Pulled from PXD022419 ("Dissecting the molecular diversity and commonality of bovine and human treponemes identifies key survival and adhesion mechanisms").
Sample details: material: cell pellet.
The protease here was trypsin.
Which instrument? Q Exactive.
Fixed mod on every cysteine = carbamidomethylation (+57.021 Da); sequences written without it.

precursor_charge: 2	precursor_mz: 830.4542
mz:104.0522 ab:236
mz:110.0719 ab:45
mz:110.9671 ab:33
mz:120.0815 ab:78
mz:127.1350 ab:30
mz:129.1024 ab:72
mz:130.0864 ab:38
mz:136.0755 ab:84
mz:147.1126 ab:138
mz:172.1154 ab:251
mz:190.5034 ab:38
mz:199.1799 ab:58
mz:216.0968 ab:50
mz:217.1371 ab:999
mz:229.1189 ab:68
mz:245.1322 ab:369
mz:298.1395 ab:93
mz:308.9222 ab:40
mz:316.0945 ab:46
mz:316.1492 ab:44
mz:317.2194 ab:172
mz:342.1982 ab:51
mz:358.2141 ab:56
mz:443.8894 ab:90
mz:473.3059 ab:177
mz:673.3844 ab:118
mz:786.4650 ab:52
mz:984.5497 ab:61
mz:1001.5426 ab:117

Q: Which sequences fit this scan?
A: MLLDSVNTIAEGVAVK
ID confidence: confident

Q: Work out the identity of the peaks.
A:
| m/z | ion |
|---|---|
| 217.1371 | a2 |
| 245.1322 | b2 |
| 104.0522 | imm M |
| 473.3059 | y5 |
| 317.2194 | y3 |
| 147.1126 | y1 |
| 673.3844 | y7 |
| 1001.5426 | y10 |
| 298.1395 | internal LDS-H2O |
| 129.1024 | y1-H2O |
| 229.1189 | internal LD |
| 984.5497 | y10-NH3 |
| 358.2141 | b3 |
| 786.4650 | y8 |
| 342.1982 | internal LLD |
| 216.0968 | internal NT |
| 316.1492 | internal LDS |
| 130.0864 | y1-NH3 |

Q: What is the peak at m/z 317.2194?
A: The signal at m/z 317.2194 corresponds to y3, namely the last 3 residues (AVK), charge 1+.

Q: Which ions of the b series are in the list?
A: b2 and b3.

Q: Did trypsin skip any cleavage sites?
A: No missed sites.

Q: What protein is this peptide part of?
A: Threonine ammonia-lyase (ilvA, A0A0B7GW96, Treponema phagedenis), residues 215 to 230.